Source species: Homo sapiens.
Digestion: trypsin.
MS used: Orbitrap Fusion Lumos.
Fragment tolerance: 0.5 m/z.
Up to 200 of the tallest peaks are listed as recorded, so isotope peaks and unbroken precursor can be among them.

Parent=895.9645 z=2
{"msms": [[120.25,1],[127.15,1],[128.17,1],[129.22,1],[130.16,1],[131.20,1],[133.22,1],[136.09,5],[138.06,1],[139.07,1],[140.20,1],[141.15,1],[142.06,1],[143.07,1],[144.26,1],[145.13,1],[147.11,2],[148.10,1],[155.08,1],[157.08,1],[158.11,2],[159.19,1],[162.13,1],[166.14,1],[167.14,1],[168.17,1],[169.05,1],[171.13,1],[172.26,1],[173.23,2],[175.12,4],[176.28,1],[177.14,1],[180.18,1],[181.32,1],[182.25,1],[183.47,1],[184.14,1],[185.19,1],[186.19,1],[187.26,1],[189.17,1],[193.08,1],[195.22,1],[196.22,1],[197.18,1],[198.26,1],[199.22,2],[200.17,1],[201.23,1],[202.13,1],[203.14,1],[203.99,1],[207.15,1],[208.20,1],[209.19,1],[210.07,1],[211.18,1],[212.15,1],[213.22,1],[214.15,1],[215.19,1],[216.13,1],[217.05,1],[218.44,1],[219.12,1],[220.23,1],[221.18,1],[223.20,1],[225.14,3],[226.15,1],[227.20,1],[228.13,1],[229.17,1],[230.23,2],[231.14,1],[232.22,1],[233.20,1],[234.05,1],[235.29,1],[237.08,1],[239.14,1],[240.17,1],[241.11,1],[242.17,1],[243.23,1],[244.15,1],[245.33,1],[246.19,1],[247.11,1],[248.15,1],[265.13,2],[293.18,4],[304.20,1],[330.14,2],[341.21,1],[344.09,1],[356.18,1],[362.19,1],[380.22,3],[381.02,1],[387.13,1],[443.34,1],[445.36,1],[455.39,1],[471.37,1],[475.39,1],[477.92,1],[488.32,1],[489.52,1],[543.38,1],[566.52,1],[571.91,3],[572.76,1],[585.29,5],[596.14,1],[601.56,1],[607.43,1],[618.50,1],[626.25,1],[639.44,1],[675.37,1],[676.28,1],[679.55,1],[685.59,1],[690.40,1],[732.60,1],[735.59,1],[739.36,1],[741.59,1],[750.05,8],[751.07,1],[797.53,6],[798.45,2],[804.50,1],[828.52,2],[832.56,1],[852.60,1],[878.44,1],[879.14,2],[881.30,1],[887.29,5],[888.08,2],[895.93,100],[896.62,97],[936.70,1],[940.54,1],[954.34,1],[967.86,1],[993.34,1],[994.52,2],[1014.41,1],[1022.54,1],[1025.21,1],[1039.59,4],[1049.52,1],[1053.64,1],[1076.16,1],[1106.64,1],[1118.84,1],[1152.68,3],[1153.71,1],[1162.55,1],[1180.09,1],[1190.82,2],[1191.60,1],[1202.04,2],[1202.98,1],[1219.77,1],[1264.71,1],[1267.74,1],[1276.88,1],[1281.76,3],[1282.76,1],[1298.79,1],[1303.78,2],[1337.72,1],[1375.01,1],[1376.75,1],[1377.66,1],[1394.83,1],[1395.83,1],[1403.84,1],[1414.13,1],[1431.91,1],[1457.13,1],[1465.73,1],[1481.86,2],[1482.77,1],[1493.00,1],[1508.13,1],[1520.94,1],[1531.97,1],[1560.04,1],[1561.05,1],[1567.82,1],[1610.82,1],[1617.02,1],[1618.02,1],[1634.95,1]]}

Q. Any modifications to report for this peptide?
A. No, there is none to report.

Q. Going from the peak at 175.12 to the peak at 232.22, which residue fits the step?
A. The interval measures 57.10 and matches glycine (G), residue mass 57.02.

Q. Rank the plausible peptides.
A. YESLELCRPVLQQGR
Est. probability: 0.99

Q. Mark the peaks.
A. 175.12 y1, 232.22 y2, 488.32 y4, 797.53 y7, 585.29 y10++, 1298.79 y11, 750.05 y13++, 293.18 b2, 380.22 b3, 994.52 b8, 1303.78 b11, 158.11 y1-NH3, 215.19 y2-NH3, 1039.59 y9-NH3, 1152.68 y10-NH3, 1281.76 y11-NH3, 1394.83 y12-NH3, 1481.86 y13-NH3, 1610.82 y14-NH3, 362.19 b3-H2O, 265.13 a2, 1403.84 a12, 887.29 parent-H2O++, 798.45 y7 isotope, 1153.71 y10-NH3 isotope, 1282.76 y11-NH3 isotope, 1395.83 y12-NH3 isotope, 1482.77 y13-NH3 isotope

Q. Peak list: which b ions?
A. b2, b3, b8 and b11.

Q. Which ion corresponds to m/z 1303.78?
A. The peak at m/z 1303.78 comes from b11, that is, the first 11 residues (YESLELCRPVL), charge 1+.

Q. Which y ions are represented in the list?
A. y1, y2, y4, y7, y10, y11 and y13.

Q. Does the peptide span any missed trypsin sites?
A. None present.